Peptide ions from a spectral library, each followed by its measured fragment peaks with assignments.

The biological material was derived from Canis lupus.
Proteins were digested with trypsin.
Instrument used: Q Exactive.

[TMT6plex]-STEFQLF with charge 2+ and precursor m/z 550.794
101.071 15 immonium Q
102.055 4 immonium E
103.054 3
110.071 14
120.081 100 immonium F
136.076 19
165.102 4
166.086 17 y1
167.055 2
175.119 2
197.128 2
203.102 4
217.133 8
225.043 3
227.102 4
230.170 16 cleaved tag
239.095 4
245.128 3
276.136 4 int. FQ
279.170 6 y2
317.201 4 b1
376.276 16
408.770 3
418.248 6 b2
428.768 5
430.290 4
444.290 6
475.345 7
489.359 4
519.299 8 a3
546.288 2
547.292 56 b3
612.395 2
666.366 9 a4
694.360 25 b4
711.386 10
720.412 2
747.458 2
794.424 10 a5
822.420 24 b5
Confidence: very high

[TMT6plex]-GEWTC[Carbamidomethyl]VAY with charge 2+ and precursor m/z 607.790
101.071 10
110.071 22
116.016 10
120.081 40
133.043 85 immonium C(cam)
136.076 67 immonium Y
153.066 19
159.092 29 immonium W
165.055 33
171.113 13 int. VA
175.119 11
182.081 100 y1
207.113 9
230.170 70 cleaved tag
232.112 15
248.181 16
253.118 33 y2
287.663 20
301.661 12
376.276 30
377.688 37
388.239 19 a2
416.234 51 b2
444.264 10
556.293 20
560.307 13
572.323 14
574.312 20
602.313 46 b3
618.378 11
659.374 22
671.394 9
675.368 10 a4
685.351 48 b4-H2O
703.361 48 b4
772.380 76
835.398 40 a5
863.393 79 b5
934.468 12 a6
962.460 15 b6
Confidence: very high

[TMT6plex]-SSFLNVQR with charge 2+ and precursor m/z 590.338
101.071 12 immonium Q
102.055 10
110.071 20
112.087 12 immonium R-NH3
116.071 12
120.081 13 immonium F
136.076 49
158.092 10 y1-NH3
175.119 63 y1
175.156 8
186.153 6
188.159 11
230.170 100 cleaved tag
248.181 11
268.141 8
269.124 9
286.151 13 y2-NH3
289.208 10 a1
303.178 18 y2
317.202 21 b1
376.277 22
404.234 8 b2
430.288 13
447.314 7
543.372 9
551.303 27 b3
637.354 10
664.388 21 b4
733.353 7
750.439 11 a5
778.431 38 b5
863.481 9 y7
877.497 11 b6
950.519 11
1005.543 9
1020.496 7
1021.530 10
1022.546 63
1024.578 22
1025.570 22
Confidence: very high

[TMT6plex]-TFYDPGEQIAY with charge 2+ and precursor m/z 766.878
101.071 21 immonium Q
102.055 19 immonium E
110.071 4
120.081 6 immonium F
136.076 14 immonium Y
155.082 13 int. PG
157.134 5 int. IA-CO
159.092 5
182.081 14 y1
185.129 5 int. IA
187.071 4 int. GE
197.129 4
214.155 6
224.139 5
230.170 14 cleaved tag
240.098 7 int. EQ-H2O
247.145 6
253.118 8 y2
256.129 5
258.109 4 int. EQ
284.124 26 int. PGE
301.151 6
331.218 7 b1
376.276 5
412.182 19 int. PGEQ
473.328 17
478.286 11 b2
512.849 6
520.250 4
566.297 4
575.303 9
631.845 10
641.349 12 b3
736.377 4
755.365 3
756.377 100 b4
910.451 20 b6
1011.500 5 a7
1039.494 23 b7
1167.555 17 b8
Confidence: very high

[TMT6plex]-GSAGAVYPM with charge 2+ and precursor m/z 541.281
102.055 4
110.071 9
119.049 3
120.081 7
136.076 57 immonium Y
150.058 3 y1
175.119 5
199.107 3
227.139 19
230.170 21 cleaved tag
233.128 3
247.111 100 y2
248.181 23
255.133 5
287.192 3 b1
374.224 5 b2
376.275 9
405.222 3
410.174 3 y3
417.266 3 a3
444.263 3
445.261 5 b3
447.313 4
459.929 3
460.263 2
469.260 4
469.595 3
502.282 20 b4
545.325 22 a5
572.316 3
573.319 66 b5
594.380 3
595.384 4
644.392 14 a6
671.392 3
672.387 44 b6
724.433 2
807.456 7 a7
825.474 5
835.451 11 b7
Confidence: very high